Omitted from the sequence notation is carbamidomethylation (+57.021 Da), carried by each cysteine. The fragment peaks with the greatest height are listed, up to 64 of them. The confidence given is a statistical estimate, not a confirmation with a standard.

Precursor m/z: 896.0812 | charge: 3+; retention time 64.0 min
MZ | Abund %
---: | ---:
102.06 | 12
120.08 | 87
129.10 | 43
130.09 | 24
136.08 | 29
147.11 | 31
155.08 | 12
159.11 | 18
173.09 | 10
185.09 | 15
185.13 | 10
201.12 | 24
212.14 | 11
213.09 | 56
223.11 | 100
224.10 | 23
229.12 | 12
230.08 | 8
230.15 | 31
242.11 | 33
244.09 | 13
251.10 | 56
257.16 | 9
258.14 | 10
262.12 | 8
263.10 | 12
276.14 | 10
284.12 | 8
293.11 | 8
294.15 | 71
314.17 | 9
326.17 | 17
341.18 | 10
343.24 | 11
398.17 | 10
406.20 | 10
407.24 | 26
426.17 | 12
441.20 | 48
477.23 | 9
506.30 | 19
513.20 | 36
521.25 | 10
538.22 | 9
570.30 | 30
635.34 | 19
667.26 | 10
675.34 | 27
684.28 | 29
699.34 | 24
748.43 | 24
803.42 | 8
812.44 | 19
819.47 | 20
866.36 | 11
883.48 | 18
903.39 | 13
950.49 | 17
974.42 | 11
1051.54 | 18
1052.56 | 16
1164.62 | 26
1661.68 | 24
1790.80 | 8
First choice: ATSVGDEGGFAPDLDNEQALEYIM[+15.9949]K
Chance of being right: 0.90
Other possibilities: -
Formula: C115H176N28O44S; Calculated monoisotopic mass: 2685.2116 Da; Intensity explained: 52%; Bonds covered: 7 of 24; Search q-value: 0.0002; Protein: Enolase (eno, A0AAE6M6D2); Location: 199-223; Stretches of unproven order: A1-T2, S3-A19
Labelled peaks:
102.06 → E immonium
120.08 → F immonium
129.10 → y1-H2O
130.09 → y1-NH3
136.08 → Y immonium
147.11 → y1
155.08 → b2-H2O
173.09 → b2
230.15 → y2-CH4SO
242.11 → b3-H2O
244.09 → int. EGG
262.12 → int. GGF
276.14 → y2-H2O
284.12 → int. APD
294.15 → y2
314.17 → int. ALE
326.17 → int. PDL
341.18 → b4-H2O
343.24 → y3-CH4SO
406.20 → int. LEY
407.24 → y3
441.20 → int. PDLD
477.23 → int. ALEY
506.30 → y4-CH4SO
570.30 → y4
684.28 → int. PDLDNE
699.34 → y5
748.43 → y6-CH4SO
812.44 → y6
903.39 → b10-H2O
974.42 → b11-H2O
Further peaks fit a co-eluting peptide: SYFDILTFKGDDLQK, charge 2, m/z 895.46; its peaks: b2 251.10, b3 398.17, b4 513.20, y6 675.34, y7 803.42, y8 950.49, y9 1051.54, y10 1164.62

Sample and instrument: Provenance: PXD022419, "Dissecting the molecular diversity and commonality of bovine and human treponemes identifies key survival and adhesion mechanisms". Experimental condition: material: cell pellet. The enzyme used for digestion was trypsin. Instrument for these spectra: Q Exactive.